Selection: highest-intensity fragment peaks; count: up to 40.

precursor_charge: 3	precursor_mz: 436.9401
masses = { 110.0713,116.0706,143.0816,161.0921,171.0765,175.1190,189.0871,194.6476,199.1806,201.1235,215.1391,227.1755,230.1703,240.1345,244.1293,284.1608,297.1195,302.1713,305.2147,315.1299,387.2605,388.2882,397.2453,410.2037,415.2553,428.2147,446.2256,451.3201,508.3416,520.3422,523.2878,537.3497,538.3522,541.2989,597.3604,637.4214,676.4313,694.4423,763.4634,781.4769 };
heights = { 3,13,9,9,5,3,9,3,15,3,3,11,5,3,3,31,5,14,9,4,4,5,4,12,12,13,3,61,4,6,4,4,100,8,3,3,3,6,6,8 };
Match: STLIISGVSK[TMTpro]
How sure: 0.99
Mods: a TMTpro tag on K10; Elemental formula: C52[13C]7H106N12[15N]2O18; Calculated mass: 1307.7985 Da; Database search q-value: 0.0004; Taxon: Rattus norvegicus; Neutral mass: 1307.798 Da; Stretches of unproven order: S1-T2
Peak annotations: [(538.3522, "y2+"), (451.3201, "y1+"), (284.1608, "b3-H2O+"), (199.1806, "int(LI-CO)"), (302.1713, "b3+"), (415.2553, "b4+"), (227.1755, "int(LI)"), (305.2147, "tag ion"), (161.0921, "a2+"), (189.0871, "b2+"), (781.4769, "y5+"), (694.4423, "y4+"), (520.3422, "y2-H2O+"), (763.4634, "y5-H2O+"), (171.0765, "b2-H2O+"), (387.2605, "a4+"), (397.2453, "b4-H2O+"), (244.1293, "int(SGV)"), (597.3604, "b6-H2O+"), (201.1235, "int(IS)"), (637.4214, "y3+"), (676.4313, "y4-H2O+"), (215.1391, "int(TL)")]

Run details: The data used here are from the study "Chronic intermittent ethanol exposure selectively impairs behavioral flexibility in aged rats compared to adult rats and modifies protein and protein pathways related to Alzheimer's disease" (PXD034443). The sample was prepared from Rattus norvegicus. Sample details: material: hippocampus; time: young adult (8 weeks old at start); tmt mix: ethanol gavage and water gavage rats; fraction: 5. Digestion: trypsin. Data were collected on Q Exactive HF.